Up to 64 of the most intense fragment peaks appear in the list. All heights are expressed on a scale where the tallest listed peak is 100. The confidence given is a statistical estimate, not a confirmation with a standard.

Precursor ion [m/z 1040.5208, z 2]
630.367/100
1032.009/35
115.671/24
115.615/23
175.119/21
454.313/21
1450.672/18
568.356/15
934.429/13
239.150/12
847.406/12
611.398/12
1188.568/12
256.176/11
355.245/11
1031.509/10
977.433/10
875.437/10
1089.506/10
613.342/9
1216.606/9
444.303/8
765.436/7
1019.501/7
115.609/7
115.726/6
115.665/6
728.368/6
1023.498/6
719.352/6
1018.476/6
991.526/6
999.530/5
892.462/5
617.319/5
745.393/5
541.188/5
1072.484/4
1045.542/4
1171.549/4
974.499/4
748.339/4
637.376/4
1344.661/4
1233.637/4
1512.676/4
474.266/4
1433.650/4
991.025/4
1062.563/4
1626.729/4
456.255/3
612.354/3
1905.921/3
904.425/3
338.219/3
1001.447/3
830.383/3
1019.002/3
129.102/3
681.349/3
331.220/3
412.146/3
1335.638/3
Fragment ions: {"175.12": "y1", "331.22": "y2", "444.30": "y3", "630.37": "y5", "745.39": "y6", "892.46": "y7", "991.53": "y8", "1062.56": "y9", "1233.64": "y11", "617.32": "y11^2", "681.35": "y12^2", "1512.68": "y13", "1626.73": "y14", "256.18": "b2", "355.25": "b3", "454.31": "b4", "568.36": "b5", "719.35": "b6", "847.41": "b7", "904.43": "b8", "1018.48": "b9", "1089.51": "b10", "1188.57": "b11", "1335.64": "b12", "1450.67": "b13", "1905.92": "b17", "612.35": "y5-H2O", "613.34": "y5-NH3", "728.37": "y6-NH3", "875.44": "y7-NH3", "974.50": "y8-NH3", "1045.54": "y9-NH3", "1216.61": "y11-NH3", "1344.66": "y12-NH3", "748.34": "y13-NH3^2", "239.15": "b2-NH3", "338.22": "b3-NH3", "830.38": "b7-NH3", "1001.45": "b9-NH3", "1072.48": "b10-NH3", "1171.55": "b11-NH3", "1433.65": "b13-NH3", "1031.51": "prec-H2O^2", "1032.01": "prec-NH3^2", "456.26": "internal GELR"}
Potential peptides:
1) VRVVNC[+47.9847]QGNAVFDGELRR, good, 90%
Modified residues: trioxidation on C6
Precursor mass error: -0.4 ppm
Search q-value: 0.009
Precursor neutral mass: 2079.027 Da
Order taken from the database: V1-R2, G14-E15

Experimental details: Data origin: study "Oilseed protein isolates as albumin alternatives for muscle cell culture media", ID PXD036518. Recorded for this sample: organism: Glycine max; material: soybean protein isolate; extract: alkaline extraction, acid precipitation, soluble at pH 7.2, ultrafiltration 3 kDa. The enzyme used for digestion was trypsin. Setup: Orbitrap Exploris 480, HCD.